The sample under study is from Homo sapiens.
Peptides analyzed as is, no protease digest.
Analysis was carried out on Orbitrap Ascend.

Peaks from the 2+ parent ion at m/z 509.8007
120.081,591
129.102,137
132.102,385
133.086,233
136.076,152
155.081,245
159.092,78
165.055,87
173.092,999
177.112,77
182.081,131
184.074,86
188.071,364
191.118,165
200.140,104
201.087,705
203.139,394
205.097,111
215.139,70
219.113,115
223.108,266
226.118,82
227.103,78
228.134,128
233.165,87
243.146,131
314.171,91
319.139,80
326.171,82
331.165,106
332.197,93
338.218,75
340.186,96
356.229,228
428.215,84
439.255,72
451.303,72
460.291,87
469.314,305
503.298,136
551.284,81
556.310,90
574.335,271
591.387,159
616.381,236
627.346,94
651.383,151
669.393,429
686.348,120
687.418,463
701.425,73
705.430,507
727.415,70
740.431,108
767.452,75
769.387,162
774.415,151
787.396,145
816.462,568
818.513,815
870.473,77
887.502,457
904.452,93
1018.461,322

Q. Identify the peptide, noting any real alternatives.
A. AELNKIFAL
Confidence: 0.99

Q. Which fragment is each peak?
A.
120.081 → immonium F
132.102 → y1+
173.092 → a2+
191.118 → int(FA-CO)
200.140 → int(LN-CO)
201.087 → b2+
203.139 → y2+
219.113 → int(FA)
228.134 → int(LN)
243.146 → int(NK)
314.171 → b3+
332.197 → y3-H2O+
356.229 → int(LNK)
428.215 → b4+
460.291 → int(KIFA)
469.314 → int(LNKI)
503.298 → int(NKIF)
556.310 → b5+
591.387 → y5+
651.383 → b6-H2O+
669.393 → b6+
705.430 → y6+
816.462 → b7+
818.513 → y7+
870.473 → b8-NH3+
887.502 → b8+